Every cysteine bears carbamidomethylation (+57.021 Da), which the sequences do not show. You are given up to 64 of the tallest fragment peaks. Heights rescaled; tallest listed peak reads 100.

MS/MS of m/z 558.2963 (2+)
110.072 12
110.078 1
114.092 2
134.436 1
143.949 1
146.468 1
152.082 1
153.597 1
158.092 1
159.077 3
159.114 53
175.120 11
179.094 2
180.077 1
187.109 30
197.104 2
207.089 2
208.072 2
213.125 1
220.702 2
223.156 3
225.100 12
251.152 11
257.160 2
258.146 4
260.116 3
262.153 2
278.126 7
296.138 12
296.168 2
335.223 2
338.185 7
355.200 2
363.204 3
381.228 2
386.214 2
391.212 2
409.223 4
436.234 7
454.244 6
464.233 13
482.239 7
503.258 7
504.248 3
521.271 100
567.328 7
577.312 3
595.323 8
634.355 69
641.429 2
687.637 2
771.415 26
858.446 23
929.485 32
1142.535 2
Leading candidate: SVASHLGTTSR
Est. probability: 0.99
Modified residues: none
Molecular formula: C45H78N16O17
Error: +4.4 ppm
Intensity explained: 92%
Cleavages seen: 8 of 10
Neutral mass: 1114.578 Da
Assignments:
110.072  immonium H
158.092  y1-NH3
159.077  int(AS)
159.114  a2
175.120  y1
187.109  b2
197.104  int(SH-CO)
207.089  int(SH-H2O)
223.156  int(HL-CO)
225.100  int(SH)
251.152  int(HL)
258.146  b3
262.153  y2
278.126  int(ASH-H2O)
296.138  int(ASH)
338.185  int(SHL)
363.204  y3
386.214  y7^2
409.223  int(ASHL)
454.244  a5
464.233  b5-H2O
482.239  b5
503.258  y5-H2O
504.248  y5-NH3
521.271  y5
567.328  a6
577.312  b6-H2O
595.323  b6
634.355  y6
771.415  y7
858.446  y8
929.485  y9

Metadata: The sample material stems from Homo sapiens. Fragment ions were generated by HCD.